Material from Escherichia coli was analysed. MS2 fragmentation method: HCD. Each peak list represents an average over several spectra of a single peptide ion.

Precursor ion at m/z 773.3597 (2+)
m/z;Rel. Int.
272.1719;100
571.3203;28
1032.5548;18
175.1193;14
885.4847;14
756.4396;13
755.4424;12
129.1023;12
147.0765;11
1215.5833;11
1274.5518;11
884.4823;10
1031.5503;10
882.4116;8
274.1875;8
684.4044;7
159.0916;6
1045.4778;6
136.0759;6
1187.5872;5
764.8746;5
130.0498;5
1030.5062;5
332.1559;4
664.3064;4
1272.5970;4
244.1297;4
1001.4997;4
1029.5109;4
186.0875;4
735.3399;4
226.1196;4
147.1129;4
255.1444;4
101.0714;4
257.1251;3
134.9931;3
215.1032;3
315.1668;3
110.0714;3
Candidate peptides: {"KDAWYFANYDPR": "almost certain, 99%"}
Modifications: none; Theoretical neutral mass: 1544.7048 Da; Bond coverage: 8 of 11; Protein: Putative uncharacterized protein ExoD (exoD, P75717); Taxon: Escherichia coli; Order taken from the database: K1-D2, N8-D10
Identified fragments: 175.1193 -> y1; 272.1719 -> y2; 735.3399 -> y6; 1045.4778 -> y8; 244.1297 -> b2; 315.1668 -> b3; 664.3064 -> b5; 882.4116 -> b7; 1274.5518 -> b10; 255.1444 -> y2-NH3; 226.1196 -> b2-H2O; 186.0875 -> internal-AN; 136.0759 -> imm. Y; 159.0916 -> imm. W